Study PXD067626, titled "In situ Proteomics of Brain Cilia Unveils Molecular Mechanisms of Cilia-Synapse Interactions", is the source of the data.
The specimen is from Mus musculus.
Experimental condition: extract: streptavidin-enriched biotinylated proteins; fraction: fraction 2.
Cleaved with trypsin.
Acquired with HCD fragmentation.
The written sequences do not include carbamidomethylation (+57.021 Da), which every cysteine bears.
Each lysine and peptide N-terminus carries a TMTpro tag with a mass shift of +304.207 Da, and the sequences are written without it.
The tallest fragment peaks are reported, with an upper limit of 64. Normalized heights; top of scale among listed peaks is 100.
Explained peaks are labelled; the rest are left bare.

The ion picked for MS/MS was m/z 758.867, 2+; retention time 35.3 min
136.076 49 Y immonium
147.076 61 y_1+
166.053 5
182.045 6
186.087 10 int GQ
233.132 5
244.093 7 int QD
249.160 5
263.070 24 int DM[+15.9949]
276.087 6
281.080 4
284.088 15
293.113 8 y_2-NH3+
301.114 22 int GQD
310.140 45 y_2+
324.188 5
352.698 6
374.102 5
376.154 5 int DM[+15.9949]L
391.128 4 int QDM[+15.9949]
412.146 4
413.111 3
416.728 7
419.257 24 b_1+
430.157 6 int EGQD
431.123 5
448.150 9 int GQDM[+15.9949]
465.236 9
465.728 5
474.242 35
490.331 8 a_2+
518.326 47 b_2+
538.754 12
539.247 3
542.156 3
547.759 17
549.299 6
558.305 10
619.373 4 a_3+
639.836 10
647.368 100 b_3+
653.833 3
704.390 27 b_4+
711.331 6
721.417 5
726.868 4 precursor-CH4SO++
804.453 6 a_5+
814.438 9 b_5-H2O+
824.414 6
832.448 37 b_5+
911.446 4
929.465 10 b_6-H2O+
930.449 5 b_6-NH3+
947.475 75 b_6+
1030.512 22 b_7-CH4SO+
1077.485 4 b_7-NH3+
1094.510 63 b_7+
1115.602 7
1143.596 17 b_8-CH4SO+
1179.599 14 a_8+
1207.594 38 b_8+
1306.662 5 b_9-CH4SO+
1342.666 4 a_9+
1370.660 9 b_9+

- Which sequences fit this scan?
  NVEGQDM[+15.9949]LYQ
Assignment confidence: firm, 99%

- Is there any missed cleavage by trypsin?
  No site was missed.

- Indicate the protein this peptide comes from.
  AP-1 complex subunit beta-1 (Ap1b1, O35643), residues 886 to 895; it is shared, with other genes numbering 1.